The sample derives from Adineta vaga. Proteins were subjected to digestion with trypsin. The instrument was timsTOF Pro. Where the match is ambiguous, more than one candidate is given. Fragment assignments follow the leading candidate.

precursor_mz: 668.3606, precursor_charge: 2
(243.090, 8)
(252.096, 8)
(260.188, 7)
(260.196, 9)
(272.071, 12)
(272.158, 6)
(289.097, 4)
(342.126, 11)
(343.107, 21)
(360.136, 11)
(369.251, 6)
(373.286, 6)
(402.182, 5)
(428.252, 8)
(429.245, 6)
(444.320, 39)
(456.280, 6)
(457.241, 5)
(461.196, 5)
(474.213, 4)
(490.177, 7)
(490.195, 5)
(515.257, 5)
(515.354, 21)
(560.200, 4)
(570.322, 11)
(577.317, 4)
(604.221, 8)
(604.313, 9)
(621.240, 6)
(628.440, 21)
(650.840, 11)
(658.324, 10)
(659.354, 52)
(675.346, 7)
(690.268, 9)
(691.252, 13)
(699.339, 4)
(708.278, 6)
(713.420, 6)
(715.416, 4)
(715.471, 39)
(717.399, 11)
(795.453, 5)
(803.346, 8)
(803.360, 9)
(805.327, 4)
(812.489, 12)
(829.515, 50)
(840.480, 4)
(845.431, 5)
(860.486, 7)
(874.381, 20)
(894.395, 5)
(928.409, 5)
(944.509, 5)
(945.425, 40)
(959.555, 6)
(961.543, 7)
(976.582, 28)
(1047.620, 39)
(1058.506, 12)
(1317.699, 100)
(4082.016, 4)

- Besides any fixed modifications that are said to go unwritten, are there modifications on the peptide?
  Yes. On the peptide: carbamidomethylation on C2.

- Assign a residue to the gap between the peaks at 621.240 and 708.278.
  Gap 87.038: serine (S), residue mass 87.032.

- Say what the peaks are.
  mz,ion
260.196,y2
272.071,b2-NH3
272.158,int. SLA
289.097,b2
342.126,b3-H2O
343.107,b3-NH3
360.136,b3
369.251,int. LAAI
444.320,y4
490.177,b4-NH3
515.354,y5
604.221,b5-NH3
621.240,b5
628.440,y6
659.354,p-H2O++
690.268,b6-H2O
691.252,b6-NH3
708.278,b6
715.471,y7
803.346,b7-H2O
812.489,y8-NH3
829.515,y8
874.381,b8-H2O
945.425,b9-H2O
959.555,y9-NH3
976.582,y9
1047.620,y10
1058.506,b10-H2O

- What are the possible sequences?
  QC[Carbamidomethyl]AFNSLAAIIK [99%]